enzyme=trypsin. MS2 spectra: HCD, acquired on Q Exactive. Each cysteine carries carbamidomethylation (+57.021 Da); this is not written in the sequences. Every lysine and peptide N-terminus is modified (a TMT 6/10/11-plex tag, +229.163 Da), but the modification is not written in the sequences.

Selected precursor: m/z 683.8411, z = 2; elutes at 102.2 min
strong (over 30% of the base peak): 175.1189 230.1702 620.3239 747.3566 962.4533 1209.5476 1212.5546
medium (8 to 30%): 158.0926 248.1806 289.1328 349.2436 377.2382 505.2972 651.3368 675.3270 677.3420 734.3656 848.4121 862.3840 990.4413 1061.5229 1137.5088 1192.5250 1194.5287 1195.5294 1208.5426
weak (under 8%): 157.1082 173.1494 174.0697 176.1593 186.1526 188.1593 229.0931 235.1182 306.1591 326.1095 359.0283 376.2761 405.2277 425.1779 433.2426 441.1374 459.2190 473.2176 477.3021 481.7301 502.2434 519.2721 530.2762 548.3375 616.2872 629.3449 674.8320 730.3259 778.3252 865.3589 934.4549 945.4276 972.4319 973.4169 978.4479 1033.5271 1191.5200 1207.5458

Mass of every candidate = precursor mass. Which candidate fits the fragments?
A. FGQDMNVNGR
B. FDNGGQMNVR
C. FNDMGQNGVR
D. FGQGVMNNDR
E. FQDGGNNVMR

E.

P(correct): 99%
Matched peaks: 157.1082 (y1-H2O+) | 158.0926 (y1-NH3+) | 175.1189 (y1+) | 229.0931 (internal NN) | 230.1702 (intact tag) | 289.1328 (y2-NH3+) | 306.1591 (y2+) | 349.2436 (a1+) | 377.2382 (b1+) | 405.2277 (y3+) | 477.3021 (a2+) | 502.2434 (y4-NH3+) | 505.2972 (b2+) | 519.2721 (y4+) | 616.2872 (y5-NH3+) | 620.3239 (b3+) | 674.8320 (parent-H2O++) | 675.3270 (parent-NH3++) | 677.3420 (b4+) | 730.3259 (y7-NH3+) | 734.3656 (b5+) | 747.3566 (y7+) | 848.4121 (b6+) | 862.3840 (y8+) | 934.4549 (a7+) | 945.4276 (b7-NH3+) | 962.4533 (b7+) | 972.4319 (y9-H2O+) | 973.4169 (y9-NH3+) | 990.4413 (y9+) | 1033.5271 (a8+) | 1061.5229 (b8+)